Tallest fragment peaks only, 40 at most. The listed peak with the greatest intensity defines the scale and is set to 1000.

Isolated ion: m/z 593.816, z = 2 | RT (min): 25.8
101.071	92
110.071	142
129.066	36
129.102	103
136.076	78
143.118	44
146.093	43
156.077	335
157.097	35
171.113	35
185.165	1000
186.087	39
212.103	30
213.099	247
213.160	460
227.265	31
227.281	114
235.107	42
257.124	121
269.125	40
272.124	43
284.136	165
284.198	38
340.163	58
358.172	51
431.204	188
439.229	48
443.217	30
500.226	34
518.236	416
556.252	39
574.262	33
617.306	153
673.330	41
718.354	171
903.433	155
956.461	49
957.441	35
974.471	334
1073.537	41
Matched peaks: a(2) 185.165, b(2) 213.160, y(5) 518.236, y(1) 156.077, y(10) 974.471, y(2) 213.099, y(4) 431.204, y(7) 718.354, y(3) 284.136, y(9) 903.433, y(6) 617.306, Imm-H 110.071, int AGQ 257.124, Imm-Q 101.071, int AGQT 358.172, y(10)-H2O 956.461, int VA-CO 143.118, int SF 235.107, y(11) 1073.537, int GQ 186.087, b(3) 284.198, int AG 129.066, y(10)-NH3 957.441, int VA 171.113, y(5)-H2O 500.226, y(9)-H2O²⁺ 443.217
Best hit: IVAGQTVSFAGH
Posterior probability: 99%
PTMs: none
Formula: C53H83N15O16
Calculated mass: 1185.6142 Da
Matched intensity: 86%
Order not fixed by the main ion series: G4-Q5

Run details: The protease here was trypsin. The experiment used HCD for fragmentation.